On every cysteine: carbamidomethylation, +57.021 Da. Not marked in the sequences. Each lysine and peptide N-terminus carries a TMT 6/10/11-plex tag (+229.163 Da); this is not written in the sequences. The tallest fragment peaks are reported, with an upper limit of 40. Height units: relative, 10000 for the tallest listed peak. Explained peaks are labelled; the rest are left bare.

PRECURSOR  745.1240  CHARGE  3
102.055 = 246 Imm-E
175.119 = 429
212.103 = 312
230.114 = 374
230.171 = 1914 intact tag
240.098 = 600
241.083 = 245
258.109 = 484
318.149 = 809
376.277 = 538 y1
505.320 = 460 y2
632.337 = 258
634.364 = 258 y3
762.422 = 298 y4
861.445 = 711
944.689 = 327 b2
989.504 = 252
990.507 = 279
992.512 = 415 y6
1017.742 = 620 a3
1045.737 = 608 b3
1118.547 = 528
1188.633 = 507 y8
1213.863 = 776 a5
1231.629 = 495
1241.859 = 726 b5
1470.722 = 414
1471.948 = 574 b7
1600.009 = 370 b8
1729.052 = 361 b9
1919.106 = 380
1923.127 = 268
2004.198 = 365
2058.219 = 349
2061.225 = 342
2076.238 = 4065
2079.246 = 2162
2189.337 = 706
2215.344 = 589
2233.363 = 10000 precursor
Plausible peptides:
1. KKTPVTEQEEK 99%
Modified residues: only the fixed ones | Precursor error: +0.0 ppm | Matched intensity: 55% | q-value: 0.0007 | Protein: Sister chromatid cohesion protein PDS5 homolog B (PDS5B, Q9NTI5) | Precursor neutral mass: 2232.350 Da | Order not fixed by the main ion series: K1-K2, P4-V5, T6-E7

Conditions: Sampled organism(s): Homo sapiens. Experimental condition: strain: iPSC line with NKX2-1 GFP and SFTPC tdTomato reporters; material: iPSC-derived alveolar epithelial type 2 cells; genotype: doxycycline-inducible KRAS G12D in AAVS1; extract: whole proteome; tmt mix: doxycycline vs vehicle. The proteins were cleaved with trypsin. Note that the instrument was Q Exactive HF-X. Multiply charged fragments may be listed at their singly charged m/z, since the data were charge-deconvoluted.